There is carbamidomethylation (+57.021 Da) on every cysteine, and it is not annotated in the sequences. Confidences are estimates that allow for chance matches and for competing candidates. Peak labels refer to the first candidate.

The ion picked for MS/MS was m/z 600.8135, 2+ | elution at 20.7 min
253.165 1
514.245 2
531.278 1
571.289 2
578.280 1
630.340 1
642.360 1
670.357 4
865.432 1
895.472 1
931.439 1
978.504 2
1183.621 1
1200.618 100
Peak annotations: b2-NH3 253.165 | y4-NH3 514.245 | y4 531.278 | b5 571.289 | y5 630.340 | a6 642.360 | b6 670.357 | b8 895.472 | y8 931.439
Suggested sequence: LRDGEVPQMR (0.90)
Mods: none | Formula: C49H85N17O16S | Calculated monoisotopic mass: 1199.6081 Da | Share of listed intensity explained: 13% | Backbone bonds with an ion: 4 of 9 | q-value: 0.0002 | Protein: Sulfate adenylyltransferase subunit 2 (cysD, Q9A881) | Position in protein: 242-251

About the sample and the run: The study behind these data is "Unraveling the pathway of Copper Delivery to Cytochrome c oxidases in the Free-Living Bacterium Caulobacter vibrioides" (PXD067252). Biological source: Caulobacter vibrioides NA1000. Conditions of this sample: strain: NA1000; material: whole cells. Proteins were cut into peptides with trypsin. Instrument: timsTOF Pro.